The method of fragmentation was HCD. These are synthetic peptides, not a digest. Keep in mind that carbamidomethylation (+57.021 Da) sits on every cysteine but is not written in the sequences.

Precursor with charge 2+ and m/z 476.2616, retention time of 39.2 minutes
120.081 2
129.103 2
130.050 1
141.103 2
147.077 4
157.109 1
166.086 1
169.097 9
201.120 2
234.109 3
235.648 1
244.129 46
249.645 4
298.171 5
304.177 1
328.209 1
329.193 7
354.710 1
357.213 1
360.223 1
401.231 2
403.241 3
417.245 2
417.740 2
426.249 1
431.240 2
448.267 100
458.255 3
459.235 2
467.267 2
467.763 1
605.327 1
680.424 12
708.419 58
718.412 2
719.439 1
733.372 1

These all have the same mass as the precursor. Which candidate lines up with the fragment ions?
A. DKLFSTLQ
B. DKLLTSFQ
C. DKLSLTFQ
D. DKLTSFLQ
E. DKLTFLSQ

E, namely DKLTFLSQ. Matched fragment ions of the b and y series: 3 for A, 4 for B, 3 for C, 4 for D and 7 for E.

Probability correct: 0.99
Annotation: y(1) at 147.08 | y(2) at 234.11 | b(2) at 244.13 | b(3) at 357.21 | b(4) at 458.26 | b(5) at 605.33 | b(6) at 718.41 | y(1)-NH3 at 130.05 | immonium F at 120.08